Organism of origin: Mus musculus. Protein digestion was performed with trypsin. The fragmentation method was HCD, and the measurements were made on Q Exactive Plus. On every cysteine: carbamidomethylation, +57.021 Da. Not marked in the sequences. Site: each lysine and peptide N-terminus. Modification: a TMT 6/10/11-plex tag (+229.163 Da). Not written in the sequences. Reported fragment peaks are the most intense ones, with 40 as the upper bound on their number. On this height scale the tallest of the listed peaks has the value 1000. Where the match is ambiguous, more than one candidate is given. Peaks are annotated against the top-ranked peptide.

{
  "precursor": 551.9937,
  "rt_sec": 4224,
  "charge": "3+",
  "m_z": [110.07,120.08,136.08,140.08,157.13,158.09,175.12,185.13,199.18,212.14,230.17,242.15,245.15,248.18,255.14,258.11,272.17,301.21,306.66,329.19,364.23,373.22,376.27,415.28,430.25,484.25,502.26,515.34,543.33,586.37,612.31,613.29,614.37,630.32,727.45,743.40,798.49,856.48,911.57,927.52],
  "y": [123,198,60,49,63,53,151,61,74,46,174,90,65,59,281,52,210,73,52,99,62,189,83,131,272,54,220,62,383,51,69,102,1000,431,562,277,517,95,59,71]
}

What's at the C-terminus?
Arginine (R).

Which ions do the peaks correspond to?
157.13 int. LA-CO, 158.09 y1-NH3, 175.12 y1, 185.13 int. LA, 230.17 tag ion, 242.15 int. LQ, 255.14 y2-NH3, 258.11 int. QE, 272.17 y2, 301.21 b1, 306.66 y5-H2O^2, 373.22 y3, 430.25 b2, 484.25 y4-H2O, 502.26 y4, 515.34 a3, 543.33 b3, 586.37 a4, 612.31 y5-H2O, 613.29 y5-NH3, 614.37 b4, 630.32 y5, 727.45 b5, 743.40 y6, 798.49 b6, 856.48 y7, 911.57 b7, 927.52 y8

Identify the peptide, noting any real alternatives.
1. AELALALLQETPR, 0.99

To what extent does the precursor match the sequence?
From the calculated m/z, 551.9961, an error of -4.3 ppm follows.

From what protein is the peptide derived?
E3 ubiquitin-protein ligase RNF31 (Rnf31, Q924T7), residues 653 to 665; it is shared, with other genes numbering 1.

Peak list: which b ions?
b1, b2, b3, b4, b5, b6 and b7.

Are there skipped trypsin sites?
There are none.